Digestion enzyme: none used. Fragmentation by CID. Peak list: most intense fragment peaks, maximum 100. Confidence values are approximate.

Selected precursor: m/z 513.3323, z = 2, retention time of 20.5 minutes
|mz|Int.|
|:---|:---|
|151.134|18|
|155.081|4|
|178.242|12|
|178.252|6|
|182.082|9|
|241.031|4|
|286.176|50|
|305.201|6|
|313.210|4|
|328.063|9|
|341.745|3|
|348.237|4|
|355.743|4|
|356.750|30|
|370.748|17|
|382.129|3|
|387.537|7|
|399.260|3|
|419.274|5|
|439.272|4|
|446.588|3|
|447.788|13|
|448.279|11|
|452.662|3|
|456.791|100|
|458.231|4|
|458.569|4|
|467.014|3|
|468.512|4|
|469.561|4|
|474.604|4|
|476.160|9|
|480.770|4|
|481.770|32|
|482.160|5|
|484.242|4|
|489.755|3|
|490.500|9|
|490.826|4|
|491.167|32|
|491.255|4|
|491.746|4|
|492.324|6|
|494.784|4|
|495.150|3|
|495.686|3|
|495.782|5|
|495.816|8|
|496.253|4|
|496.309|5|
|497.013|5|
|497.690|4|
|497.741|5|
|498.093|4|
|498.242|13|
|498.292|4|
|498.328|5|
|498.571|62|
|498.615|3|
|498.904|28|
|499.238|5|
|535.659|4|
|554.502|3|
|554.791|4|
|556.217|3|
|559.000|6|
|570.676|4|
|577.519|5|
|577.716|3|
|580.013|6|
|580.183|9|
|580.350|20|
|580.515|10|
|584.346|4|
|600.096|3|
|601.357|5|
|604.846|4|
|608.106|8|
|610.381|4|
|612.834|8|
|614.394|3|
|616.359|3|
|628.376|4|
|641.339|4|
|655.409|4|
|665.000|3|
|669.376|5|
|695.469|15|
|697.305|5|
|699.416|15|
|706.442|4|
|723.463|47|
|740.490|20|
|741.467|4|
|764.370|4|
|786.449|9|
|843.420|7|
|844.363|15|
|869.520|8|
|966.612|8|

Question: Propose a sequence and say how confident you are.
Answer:
1) RRVKSIPGL [very strong, 99%]

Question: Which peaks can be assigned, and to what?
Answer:
  286.176 y3+
  723.463 b6-NH3+
  740.490 b6+
  370.748 b6++
  447.788 b8++
  305.201 b5-H2O++
  419.274 b7++
  439.272 b8-NH3++
  313.210 b2+
  610.381 b5-NH3+
  399.260 y4+

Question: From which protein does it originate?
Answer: Dedicator of cytokinesis protein 8 (DOCK8, Q8NF50), residues 499 to 507.